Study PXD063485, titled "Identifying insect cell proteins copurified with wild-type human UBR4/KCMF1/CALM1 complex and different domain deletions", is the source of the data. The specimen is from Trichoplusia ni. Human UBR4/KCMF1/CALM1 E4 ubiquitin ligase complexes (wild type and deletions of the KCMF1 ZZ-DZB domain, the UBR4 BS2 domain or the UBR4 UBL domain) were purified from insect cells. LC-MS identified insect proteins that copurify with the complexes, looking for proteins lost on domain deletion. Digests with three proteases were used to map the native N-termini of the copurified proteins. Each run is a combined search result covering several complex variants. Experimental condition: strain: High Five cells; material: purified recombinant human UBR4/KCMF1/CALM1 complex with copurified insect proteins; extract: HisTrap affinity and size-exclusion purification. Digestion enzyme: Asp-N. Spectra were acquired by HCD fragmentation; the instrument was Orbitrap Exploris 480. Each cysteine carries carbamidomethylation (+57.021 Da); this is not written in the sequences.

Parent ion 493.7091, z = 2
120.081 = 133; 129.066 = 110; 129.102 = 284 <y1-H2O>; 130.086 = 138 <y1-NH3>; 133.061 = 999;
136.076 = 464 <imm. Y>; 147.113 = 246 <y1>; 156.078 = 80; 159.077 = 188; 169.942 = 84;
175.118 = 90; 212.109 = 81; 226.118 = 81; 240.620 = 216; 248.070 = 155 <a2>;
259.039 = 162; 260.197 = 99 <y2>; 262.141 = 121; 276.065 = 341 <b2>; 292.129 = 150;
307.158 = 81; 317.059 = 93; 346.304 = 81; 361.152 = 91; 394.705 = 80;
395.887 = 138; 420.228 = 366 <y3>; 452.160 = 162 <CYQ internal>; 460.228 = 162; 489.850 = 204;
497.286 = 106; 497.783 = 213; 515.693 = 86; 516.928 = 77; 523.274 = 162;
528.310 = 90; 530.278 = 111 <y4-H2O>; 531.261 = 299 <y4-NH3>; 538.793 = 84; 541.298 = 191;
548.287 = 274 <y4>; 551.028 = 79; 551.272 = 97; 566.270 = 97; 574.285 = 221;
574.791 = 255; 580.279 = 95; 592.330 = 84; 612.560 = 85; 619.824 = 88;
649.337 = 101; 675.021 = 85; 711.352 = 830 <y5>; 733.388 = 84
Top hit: DCYQCLK
Assignment confidence: 99%
Mods: only the fixed ones; Formula: C40H63N11O14S2; Calculated monoisotopic mass: 985.3997 Da; Precursor error: +4.0 ppm; Protein match: Barrier-to-autointegration factor-like protein (LOC113501506, A0A7E5WCN4); Organism: Trichoplusia ni; Order not fixed by the main ion series: D1-C2